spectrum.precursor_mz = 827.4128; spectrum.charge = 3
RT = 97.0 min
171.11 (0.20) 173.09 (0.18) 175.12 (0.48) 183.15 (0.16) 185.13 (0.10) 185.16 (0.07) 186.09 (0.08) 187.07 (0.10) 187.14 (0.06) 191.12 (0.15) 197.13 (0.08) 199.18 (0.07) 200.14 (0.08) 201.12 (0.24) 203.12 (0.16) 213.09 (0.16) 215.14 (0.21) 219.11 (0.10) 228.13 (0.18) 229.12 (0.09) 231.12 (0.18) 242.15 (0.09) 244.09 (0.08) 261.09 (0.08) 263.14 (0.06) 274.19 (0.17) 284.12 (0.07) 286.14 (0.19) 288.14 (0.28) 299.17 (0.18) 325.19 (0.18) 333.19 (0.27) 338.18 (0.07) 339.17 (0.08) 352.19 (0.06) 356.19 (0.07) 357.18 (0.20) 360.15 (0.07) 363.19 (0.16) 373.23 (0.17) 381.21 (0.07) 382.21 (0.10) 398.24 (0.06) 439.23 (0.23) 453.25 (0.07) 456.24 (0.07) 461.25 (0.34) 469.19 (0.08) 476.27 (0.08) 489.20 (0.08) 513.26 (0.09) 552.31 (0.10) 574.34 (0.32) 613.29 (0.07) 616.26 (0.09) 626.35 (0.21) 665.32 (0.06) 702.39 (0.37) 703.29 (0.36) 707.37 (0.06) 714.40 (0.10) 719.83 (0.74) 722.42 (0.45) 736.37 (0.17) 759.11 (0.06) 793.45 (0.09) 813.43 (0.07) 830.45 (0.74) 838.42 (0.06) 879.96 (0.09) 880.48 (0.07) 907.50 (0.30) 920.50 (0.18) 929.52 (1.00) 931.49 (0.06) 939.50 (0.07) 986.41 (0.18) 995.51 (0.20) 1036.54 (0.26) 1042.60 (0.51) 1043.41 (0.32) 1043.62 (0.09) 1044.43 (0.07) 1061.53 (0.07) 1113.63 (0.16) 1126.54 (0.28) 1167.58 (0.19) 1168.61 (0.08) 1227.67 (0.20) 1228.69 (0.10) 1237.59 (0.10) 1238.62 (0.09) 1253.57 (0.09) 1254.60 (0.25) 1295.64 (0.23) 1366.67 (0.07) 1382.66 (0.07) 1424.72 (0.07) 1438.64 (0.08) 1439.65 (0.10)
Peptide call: MEAHFSPGEGPLNAIVQQIQSAR - 99%
Chemical formula: C107H170N32O34S; Calculated mass: 2479.2278 Da; Precursor mass error: -4.5 ppm; Bonds covered: 16 of 22; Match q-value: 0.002; Protein's organism: Myxococcus xanthus; Measured neutral mass: 2479.217 Da; Order not shown by the fragments: M1-E2, A3-H4, P7-E9, P11-L12, S21-A22
Assigned peaks: y1 at 175.12, internal GEG at 244.09, b2 at 261.09, internal PGE at 284.12, internal LNA at 299.17, internal PLN at 325.19, y3 at 333.19, internal VQQ at 356.19, internal GPLN at 382.21, internal NAIV at 398.24, y4 at 461.25, b4 at 469.19, y5 at 574.34, b5 at 616.26, y6 at 702.39, b6 at 703.29, b14(2+) at 719.83, y7-NH3 at 813.43, y7 at 830.45, y17-H2O(2+) at 880.48, y8 at 929.52, b9 at 986.41, y9 at 1042.60, b10 at 1043.41, y10 at 1113.63, y11 at 1227.67, b12 at 1253.57, b14 at 1438.64, b14 13C at 1439.65

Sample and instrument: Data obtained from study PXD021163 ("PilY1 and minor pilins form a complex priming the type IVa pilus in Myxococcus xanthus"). The specimen is from Myxococcus xanthus DK 1622. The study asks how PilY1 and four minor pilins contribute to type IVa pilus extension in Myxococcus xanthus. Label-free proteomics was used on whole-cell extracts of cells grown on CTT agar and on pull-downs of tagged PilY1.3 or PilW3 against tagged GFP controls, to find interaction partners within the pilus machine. The proteins had been digested by trypsin. Source instrument: Q Exactive.